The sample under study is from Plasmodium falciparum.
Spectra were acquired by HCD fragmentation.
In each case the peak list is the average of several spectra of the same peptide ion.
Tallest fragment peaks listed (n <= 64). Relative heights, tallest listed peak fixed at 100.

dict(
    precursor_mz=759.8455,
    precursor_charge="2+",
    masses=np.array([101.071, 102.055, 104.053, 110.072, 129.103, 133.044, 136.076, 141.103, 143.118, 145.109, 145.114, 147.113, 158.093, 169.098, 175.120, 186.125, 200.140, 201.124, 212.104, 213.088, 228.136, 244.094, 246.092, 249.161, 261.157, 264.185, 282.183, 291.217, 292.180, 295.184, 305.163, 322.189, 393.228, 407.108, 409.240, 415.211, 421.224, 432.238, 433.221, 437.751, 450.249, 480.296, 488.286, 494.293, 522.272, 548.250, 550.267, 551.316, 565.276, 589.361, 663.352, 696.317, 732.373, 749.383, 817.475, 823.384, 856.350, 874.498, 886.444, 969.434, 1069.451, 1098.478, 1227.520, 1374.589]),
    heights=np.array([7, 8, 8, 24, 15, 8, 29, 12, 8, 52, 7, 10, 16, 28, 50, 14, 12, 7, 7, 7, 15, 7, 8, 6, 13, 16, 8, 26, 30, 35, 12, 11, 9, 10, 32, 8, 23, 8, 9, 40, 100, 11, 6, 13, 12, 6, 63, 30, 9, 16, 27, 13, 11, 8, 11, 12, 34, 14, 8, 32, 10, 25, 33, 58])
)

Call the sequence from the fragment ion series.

The precursor ion at m/z 759.8455 carries charge 2+, so its neutral mass is 1517.676 Da.

The y series is read from the C-terminus and starts from water plus a proton (19.018):
y1 175.120: +156.102 = R
y2 322.189: +147.069 = F
y3 450.249: +128.060 = Q
y4 565.276: +115.027 = D
y5 696.317: +131.041 = M
y 856.350: +160.033 = tentatively C + G, order unknown
y 969.434: +113.084 = L/I
y 1098.478: +129.044 = E
y 1227.520: +129.042 = E
Spacing between the final y ion and MH+: 291.16 = F with the terminal +144.10

b ions in order from the N-terminus, measured from a proton (1.007):
b1 292.180: +291.173 = F with the terminal +144.10
b2 421.224: +129.044 = E
b3 550.267: +129.043 = E
b4 663.352: +113.085 = L/I
b 823.384: +160.032 = tentatively C + G, order unknown
b 1069.451: +246.067 = tentatively D + M, order unknown
Taking water and the last b ion from MH+ leaves 431.22 = an unread stretch

So far the sequence reads [iTRAQ4plex]-FEEL(160.032 Da)MDQFR, with masses in place of the unread parts. L stands for leucine or isoleucine, which have the same mass.

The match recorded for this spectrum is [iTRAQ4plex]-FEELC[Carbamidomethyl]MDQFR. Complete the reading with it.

Gap 160.032 -> C[Carbamidomethyl] (160.031)
The whole peptide comes to 1517.676 Da, against 1517.676 measured.

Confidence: very strong, 99%
Matched peaks:
101.071 → imm. Q
102.055 → imm. E
104.053 → imm. M
133.044 → imm. C(cam)
145.109 → intact tag
158.093 → y1-NH3
175.120 → y1
244.094 → DQ internal
264.185 → a1
292.180 → b1
305.163 → y2-NH3
322.189 → y2
393.228 → a2
407.108 → C[Carbamidomethyl]MD internal
421.224 → b2
432.238 → y3-H2O
433.221 → y3-NH3
450.249 → y3
522.272 → a3
548.250 → y4-NH3
550.267 → b3
565.276 → y4
663.352 → b4
696.317 → y5
823.384 → b5
856.350 → y6
969.434 → y7
1069.451 → b7
1098.478 → y8
1227.520 → y9